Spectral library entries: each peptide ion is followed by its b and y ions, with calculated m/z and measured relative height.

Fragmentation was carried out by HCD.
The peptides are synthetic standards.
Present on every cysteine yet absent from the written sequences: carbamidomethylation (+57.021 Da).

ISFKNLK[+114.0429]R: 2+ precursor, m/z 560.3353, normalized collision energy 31
175.119 18 y1+
201.123 11 b2+
386.743 29 y5++
417.257 11 y2+
460.277 48 y6++
476.287 3 b4+
503.793 100 y7++
530.341 20 y3+
590.330 4 b5+
644.384 81 y4+
703.414 2 b6+
772.479 42 y5+
919.547 31 y6+
945.552 3 b7+
1006.579 23 y7+

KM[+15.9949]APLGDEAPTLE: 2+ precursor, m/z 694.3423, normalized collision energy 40
148.060 66 y1+
261.145 100 y2+
276.138 13 b2+
347.175 27 b3+
362.192 11 y3+
365.184 11 b7++
429.705 7 b8++
444.228 5 b4+
459.245 57 y4+
530.282 3 y5+
557.312 22 b5+
614.333 12 b6+
729.360 39 b7+
858.403 45 b8+
929.440 56 b9+
1127.540 7 b11+

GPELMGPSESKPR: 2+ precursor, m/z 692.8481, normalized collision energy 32
155.081 14 b2+
175.119 2 y1+
272.172 10 y2+
284.124 45 b3+
397.208 14 b4+
400.267 2 y3+
400.717 2 y7++
429.227 7 y8++
487.299 7 y4+
494.748 5 y9++
528.249 6 b5+
551.290 8 y10++
585.270 3 b6+
615.811 1 y11++
616.341 2 y5+
664.337 4 y12++
703.373 2 y6+
800.426 36 y7+
857.448 100 y8+
988.488 60 y9+
1101.572 16 y10+
1230.615 8 y11+